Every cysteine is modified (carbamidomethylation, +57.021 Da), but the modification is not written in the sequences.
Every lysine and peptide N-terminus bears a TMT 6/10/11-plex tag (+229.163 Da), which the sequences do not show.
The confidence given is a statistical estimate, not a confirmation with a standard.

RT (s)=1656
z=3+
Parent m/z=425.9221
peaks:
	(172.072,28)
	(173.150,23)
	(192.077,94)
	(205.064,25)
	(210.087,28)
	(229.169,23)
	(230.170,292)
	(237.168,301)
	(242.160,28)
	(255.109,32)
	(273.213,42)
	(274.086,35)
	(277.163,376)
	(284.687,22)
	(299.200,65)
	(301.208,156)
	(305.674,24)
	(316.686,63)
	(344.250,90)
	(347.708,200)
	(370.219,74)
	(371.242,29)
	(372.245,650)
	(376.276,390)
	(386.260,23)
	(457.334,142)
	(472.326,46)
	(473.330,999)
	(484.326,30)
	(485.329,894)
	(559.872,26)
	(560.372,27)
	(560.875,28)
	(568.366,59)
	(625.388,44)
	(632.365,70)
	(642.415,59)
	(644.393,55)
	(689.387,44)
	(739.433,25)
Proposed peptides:
- AAIM[Oxidation]GNPK - very strong, 99%
Modified residues: oxidation on M4
Theoretical neutral mass: 1274.7422 Da
Error: +1.7 ppm
Cleavages seen: 7 of 7
Source protein: Hemoglobin subunit epsilon 1 (HBE1, A0A669B8U4)
Location: 113-120
Annotation: 172.072 internal-GN; 205.064 internal-M[Oxidation]G; 230.170 intact tag; 237.168 y2(2+); 273.213 a1; 301.208 b1; 344.250 a2; 372.245 b2; 376.276 y1; 457.334 a3; 473.330 y2; 485.329 b3; 568.366 b4-CH4SO; 625.388 b5-CH4SO; 632.365 b4; 644.393 y4; 689.387 b5; 739.433 b6-CH4SO

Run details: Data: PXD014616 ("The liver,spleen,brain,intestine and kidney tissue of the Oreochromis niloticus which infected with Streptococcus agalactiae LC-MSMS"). Sample: Oreochromis niloticus niloticus. Conditions of this sample: fraction: 5. Protease used: trypsin. How were the spectra acquired? On Q Exactive, using HCD.